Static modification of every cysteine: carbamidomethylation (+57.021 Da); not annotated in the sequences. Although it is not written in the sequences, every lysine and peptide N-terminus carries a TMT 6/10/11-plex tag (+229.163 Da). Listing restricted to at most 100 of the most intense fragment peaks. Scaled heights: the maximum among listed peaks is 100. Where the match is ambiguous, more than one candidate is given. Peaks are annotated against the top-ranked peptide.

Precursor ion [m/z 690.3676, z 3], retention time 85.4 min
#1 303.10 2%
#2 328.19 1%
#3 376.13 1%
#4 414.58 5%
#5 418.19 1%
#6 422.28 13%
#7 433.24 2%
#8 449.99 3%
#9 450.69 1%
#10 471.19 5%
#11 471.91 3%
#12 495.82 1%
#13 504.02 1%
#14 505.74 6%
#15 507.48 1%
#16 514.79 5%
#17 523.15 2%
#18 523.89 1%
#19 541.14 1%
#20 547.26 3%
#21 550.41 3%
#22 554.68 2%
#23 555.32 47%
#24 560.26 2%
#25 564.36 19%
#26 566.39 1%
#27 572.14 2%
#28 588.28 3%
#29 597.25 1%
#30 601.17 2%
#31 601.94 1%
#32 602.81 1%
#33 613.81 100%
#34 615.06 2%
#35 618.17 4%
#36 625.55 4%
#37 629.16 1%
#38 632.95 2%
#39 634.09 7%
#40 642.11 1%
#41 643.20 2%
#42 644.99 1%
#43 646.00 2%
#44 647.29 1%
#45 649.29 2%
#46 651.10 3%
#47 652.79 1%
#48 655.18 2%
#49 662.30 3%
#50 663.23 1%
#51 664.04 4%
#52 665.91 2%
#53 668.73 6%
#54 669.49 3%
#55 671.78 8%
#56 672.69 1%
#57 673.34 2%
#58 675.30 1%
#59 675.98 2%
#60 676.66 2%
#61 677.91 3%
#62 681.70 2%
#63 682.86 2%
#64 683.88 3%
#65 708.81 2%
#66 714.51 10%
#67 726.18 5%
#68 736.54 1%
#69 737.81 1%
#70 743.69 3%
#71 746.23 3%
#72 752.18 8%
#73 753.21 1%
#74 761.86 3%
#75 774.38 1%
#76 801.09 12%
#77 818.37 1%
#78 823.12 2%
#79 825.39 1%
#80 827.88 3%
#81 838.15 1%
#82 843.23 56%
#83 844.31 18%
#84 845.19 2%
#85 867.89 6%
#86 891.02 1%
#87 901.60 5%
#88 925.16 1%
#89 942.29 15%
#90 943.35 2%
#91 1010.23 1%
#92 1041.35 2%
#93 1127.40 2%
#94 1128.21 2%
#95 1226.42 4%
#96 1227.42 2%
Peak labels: 547.26 y4+, 618.17 y5+, 746.23 y7+, 843.23 y8+, 422.28 y8++, 942.29 y9+, 1127.40 b9+, 564.36 b9++, 1226.42 b10+, 613.81 b10++, 761.86 b14++, 601.17 y5-NH3+, 555.32 b9-H2O++, 844.31 y8+ M+1, 943.35 y9+ M+1, 1128.21 b9+ M+1, 1227.42 b10+ M+1
Best hit: GDPMVVLSVVPGAAEDQR
Certainty: firm, 99%
Modifications: only the fixed ones; Elemental formula: C86[13C]4H150N23[15N]O29S; Calculated mass: 2068.0826 Da; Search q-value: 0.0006; Protein: Thioredoxin domain-containing protein 15 (Txndc15, Q6P6J9); Protein positions: 74-91; Species: Mus musculus; Precursor neutral mass: 2068.081 Da

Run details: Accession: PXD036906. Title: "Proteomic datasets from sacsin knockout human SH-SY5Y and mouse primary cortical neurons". Source organism: Mus musculus. Protease for the digest: trypsin. MS/MS fragmentation: CID. Fragments were measured at unit resolution, so match them within 0.5 m/z.